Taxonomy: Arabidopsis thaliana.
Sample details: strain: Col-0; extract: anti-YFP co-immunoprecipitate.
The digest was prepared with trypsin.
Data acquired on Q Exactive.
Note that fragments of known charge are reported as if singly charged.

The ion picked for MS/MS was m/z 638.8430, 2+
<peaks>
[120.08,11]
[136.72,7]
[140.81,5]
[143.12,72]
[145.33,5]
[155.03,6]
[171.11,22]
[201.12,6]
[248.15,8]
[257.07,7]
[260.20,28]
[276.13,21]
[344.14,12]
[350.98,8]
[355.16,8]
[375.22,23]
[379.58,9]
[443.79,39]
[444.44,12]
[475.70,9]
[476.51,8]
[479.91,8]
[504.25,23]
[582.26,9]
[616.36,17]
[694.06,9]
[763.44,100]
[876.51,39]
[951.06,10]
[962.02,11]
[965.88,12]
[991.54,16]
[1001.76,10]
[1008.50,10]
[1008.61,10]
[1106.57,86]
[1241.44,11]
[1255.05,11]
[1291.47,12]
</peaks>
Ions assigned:
- 120.08: F immonium
- 143.12: a2
- 171.11: b2
- 260.20: y2
- 276.13: int(FQ)
- 344.14: int(LDD)
- 375.22: y3
- 504.25: int(DLFQ)
- 616.36: y5
- 763.44: y6
- 876.51: y7
- 991.54: y8
- 1106.57: y9
Candidates:
  GLDDLFQIDIK (confidence 99%)
Modified residues: none
Monoisotopic mass: 1275.6711 Da
Explained intensity: 64%
Precursor neutral mass: 1275.671 Da
Residues the ladder does not order: G1-L2, Q7-I8, I10-K11